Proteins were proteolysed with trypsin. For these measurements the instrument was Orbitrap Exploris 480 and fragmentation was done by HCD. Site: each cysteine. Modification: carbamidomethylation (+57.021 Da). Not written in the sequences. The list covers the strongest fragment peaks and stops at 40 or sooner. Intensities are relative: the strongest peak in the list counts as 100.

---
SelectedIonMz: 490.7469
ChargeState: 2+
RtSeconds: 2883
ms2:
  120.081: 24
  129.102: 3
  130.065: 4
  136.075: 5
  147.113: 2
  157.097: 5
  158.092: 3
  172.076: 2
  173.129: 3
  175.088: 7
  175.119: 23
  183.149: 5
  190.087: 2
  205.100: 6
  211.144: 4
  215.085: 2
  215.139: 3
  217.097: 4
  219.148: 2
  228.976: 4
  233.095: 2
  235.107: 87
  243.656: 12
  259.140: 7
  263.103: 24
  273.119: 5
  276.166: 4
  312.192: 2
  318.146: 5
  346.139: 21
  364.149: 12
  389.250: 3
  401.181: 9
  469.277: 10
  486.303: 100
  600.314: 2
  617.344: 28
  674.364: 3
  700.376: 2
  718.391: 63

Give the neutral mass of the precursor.
Mass (neutral) 979.479 Da, computed as (m/z − 1.00728) × 2.

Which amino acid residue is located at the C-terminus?
R, that is, arginine.

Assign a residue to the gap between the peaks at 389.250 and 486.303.
The distance between the peaks is 97.053, which fits the residue mass of proline (P), 97.053.

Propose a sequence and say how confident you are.
DFTMPITR
Estimated confidence: confident

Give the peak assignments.
m/z 120.081: immonium F
m/z 158.092: y1-17
m/z 175.119: y1
m/z 183.149: int. PI-28
m/z 205.100: int. TM-28
m/z 211.144: int. PI
m/z 215.085: int. TM-18
m/z 215.139: int. IT
m/z 233.095: int. TM
m/z 235.107: a2
m/z 243.656: y4^2+
m/z 259.140: y2-17
m/z 263.103: b2
m/z 276.166: y2
m/z 312.192: int. PIT
m/z 346.139: b3-18
m/z 364.149: b3
m/z 389.250: y3
m/z 469.277: y4-17
m/z 486.303: y4
m/z 600.314: y5-17
m/z 617.344: y5
m/z 700.376: y6-18
m/z 718.391: y6